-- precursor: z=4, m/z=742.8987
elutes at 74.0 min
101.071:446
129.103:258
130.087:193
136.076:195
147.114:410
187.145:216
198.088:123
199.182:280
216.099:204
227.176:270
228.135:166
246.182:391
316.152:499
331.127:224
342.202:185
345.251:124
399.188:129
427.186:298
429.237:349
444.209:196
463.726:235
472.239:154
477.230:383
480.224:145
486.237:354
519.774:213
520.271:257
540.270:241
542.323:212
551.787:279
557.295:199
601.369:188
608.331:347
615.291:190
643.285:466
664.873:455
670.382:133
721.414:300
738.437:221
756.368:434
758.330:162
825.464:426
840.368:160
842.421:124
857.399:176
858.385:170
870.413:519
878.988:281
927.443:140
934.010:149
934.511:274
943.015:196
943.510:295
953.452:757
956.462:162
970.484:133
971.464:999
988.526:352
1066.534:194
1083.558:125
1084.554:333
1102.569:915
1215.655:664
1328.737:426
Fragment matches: 147.114 y1+ +K; 246.182 y2+ +V; 345.251 y3+ +V; 601.369 y6+ +NAA; 738.437 y7+ +H; 825.464 y8+ +S; 988.526 y9+ +Y; 1102.569 y10+ +N; 551.787 y10++; 1215.655 y11+ +I; 608.331 y11++; 1328.737 y12+ +L; 664.873 y12++; 721.414 y13++ +L; 878.988 y16++ +SDL; 943.015 y17++ +Q; 228.135 b2+ +LN; 480.224 b4+ +DH; 643.285 b5+ +Y; 756.368 b6+ +L; 870.413 b7+ +N; 971.464 b8+ +T; 486.237 b8++; 1084.554 b9+ +L; 934.010 b16++; 129.103 y1-H2O+; 130.087 y1-NH3+; 934.511 y17-NH3++; 953.452 b8-H2O+; 477.230 b8-H2O++; 1066.534 b9-H2O+; 615.291 a5+; 842.421 a7+; 198.088 int NT-H2O; 199.182 int LL-CO; 216.099 int NT; 227.176 int LL; 316.152 int SDL; 331.127 int QSD; 342.202 int DLL; 429.237 int SDLL; 444.209 int LQSD; 101.071 immonium Q; 136.076 immonium Y; 943.510 y17++ isotope
Match: LNDHYLNTLQSDLLLINYSHNAAVVK
Chance of being right: 99%
Other candidates: none in contention
Theoretical neutral mass: 2967.5454 Da | Mass error: +6.8 ppm | Explained intensity: 81% | Bond coverage: 19 of 25 | Observed mass: 2967.566 Da | Order not fixed by the main ion series: L1-N2, D3-H4, S11-L13, N21-A23

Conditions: The specimen is from Saccharomyces cerevisiae. Experimental condition: material: mitochondria; genotype: wild type; method: Orbitrap Exploris 480, DDA positive mode. Protein cleavage by trypsin. MS2 fragmentation method: HCD.